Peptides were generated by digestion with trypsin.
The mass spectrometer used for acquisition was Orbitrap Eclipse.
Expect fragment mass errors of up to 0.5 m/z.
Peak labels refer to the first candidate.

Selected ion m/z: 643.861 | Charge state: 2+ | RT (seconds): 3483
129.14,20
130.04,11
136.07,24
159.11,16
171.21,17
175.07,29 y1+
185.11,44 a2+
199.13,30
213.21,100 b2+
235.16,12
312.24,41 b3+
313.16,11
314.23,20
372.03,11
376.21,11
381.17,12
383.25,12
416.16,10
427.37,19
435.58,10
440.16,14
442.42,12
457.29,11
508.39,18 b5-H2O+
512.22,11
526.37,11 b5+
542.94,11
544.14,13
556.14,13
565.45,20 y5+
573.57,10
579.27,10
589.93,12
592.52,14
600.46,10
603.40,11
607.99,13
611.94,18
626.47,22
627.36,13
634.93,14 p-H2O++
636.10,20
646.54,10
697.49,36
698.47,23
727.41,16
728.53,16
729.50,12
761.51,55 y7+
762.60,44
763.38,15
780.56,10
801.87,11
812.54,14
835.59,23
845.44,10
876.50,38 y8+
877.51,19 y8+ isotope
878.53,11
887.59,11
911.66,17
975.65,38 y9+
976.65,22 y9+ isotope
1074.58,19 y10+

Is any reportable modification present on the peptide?
Yes. To be listed: oxidation on M11.

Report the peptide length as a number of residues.
12 residues long.

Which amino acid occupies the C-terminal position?
Arginine, R.

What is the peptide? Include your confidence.
1) VLVVDPVSGVM(ox)R (0.99)